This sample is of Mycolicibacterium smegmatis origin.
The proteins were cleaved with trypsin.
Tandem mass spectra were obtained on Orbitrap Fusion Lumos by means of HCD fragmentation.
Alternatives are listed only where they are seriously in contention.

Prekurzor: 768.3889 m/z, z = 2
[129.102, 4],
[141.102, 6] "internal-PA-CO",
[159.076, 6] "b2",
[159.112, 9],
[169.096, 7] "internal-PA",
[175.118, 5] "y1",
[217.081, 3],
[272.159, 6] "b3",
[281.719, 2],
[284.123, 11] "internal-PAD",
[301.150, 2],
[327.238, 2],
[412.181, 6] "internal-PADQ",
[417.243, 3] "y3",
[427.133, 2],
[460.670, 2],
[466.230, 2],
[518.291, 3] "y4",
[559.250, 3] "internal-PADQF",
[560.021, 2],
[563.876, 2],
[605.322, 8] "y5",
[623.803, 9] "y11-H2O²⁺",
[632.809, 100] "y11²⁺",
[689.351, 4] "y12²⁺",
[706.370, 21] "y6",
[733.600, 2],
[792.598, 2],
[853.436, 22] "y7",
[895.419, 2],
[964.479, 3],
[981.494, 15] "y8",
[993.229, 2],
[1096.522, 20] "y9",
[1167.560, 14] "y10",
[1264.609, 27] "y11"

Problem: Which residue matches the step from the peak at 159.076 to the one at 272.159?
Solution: The spacing of 113.083 matches leucine or isoleucine (L/I), whose residue mass is 113.084.

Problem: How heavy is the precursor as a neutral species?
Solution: Neutral mass = 2 × (m/z − 1.00728) = 1534.763 Da.

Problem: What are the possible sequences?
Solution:
1. TGLPADQFTSTIER - 0.99